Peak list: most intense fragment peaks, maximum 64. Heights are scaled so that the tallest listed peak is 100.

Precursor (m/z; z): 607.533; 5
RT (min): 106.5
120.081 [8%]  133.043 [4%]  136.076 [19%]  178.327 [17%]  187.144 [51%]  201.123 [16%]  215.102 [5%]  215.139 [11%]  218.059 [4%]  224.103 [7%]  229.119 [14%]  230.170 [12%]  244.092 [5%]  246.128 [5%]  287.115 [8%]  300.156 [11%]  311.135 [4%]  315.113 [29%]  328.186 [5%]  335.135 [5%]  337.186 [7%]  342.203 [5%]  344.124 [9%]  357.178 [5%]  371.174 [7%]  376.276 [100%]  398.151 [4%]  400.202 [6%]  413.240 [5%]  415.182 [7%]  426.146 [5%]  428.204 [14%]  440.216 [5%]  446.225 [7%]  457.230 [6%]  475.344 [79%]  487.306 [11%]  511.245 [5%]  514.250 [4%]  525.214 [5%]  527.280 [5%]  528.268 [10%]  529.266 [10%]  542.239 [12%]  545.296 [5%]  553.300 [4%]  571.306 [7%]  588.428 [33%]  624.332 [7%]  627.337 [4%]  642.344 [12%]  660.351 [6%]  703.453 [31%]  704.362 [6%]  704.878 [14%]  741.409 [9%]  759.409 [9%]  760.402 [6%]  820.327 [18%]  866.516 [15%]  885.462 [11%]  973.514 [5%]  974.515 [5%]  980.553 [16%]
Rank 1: TISSSLAVVDLIDAIQPGC[Carbamidomethyl]INYDLVK[TMT6plex]
Probability: 90%
Formula: C132[13C]4H226N31[15N]O43S | Calculated monoisotopic mass: 3032.6307 Da | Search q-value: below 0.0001 | Protein: Plastin-3 (PLS3, P13797) | Species: Homo sapiens | Measured neutral mass: 3032.629 Da | Residues the ladder does not order: T1-I2, S3-A7, V8-D10, I12-G18, C19-I20
Explained peaks:
y1: 376.276
y2: 475.344
y3: 588.428
y4: 703.453
y5: 866.516
y6: 980.553
y8^2: 627.337
y15^2: 974.515
b2: 215.139
b7: 660.351
b10: 973.514
y11-H2O^2: 759.409
b6-H2O: 571.306
b7-H2O: 642.344
b8-H2O: 741.409
a2: 187.144
int(IS): 201.123
int(VD): 215.102
int(GC[Carbamidomethyl]): 218.059
int(DL): 229.119
int(IDA): 300.156
int(PGC[Carbamidomethyl]): 315.113
int(VDL): 328.186
int(DLI): 342.203
int(LIDA): 413.240
int(DLID): 457.230
int(PGC[Carbamidomethyl]IN): 542.239
immonium C(cam): 133.043
immonium Y: 136.076
cleaved tag: 230.170

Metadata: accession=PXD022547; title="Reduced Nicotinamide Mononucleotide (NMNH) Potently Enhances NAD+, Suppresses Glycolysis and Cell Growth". The sample comes from Homo sapiens. Proteins extracted in 8 M urea, reduced, alkylated, trypsin digested 14 h, TMT sixplex labelled, pooled, desalted, HPLC fractionated; nano-LC-MS/MS on Orbitrap Fusion Lumos in data-dependent acquisition. Sample details: material: cultured cells. Proteins were cut into peptides with trypsin. Acquisition: HCD on Orbitrap Fusion Lumos.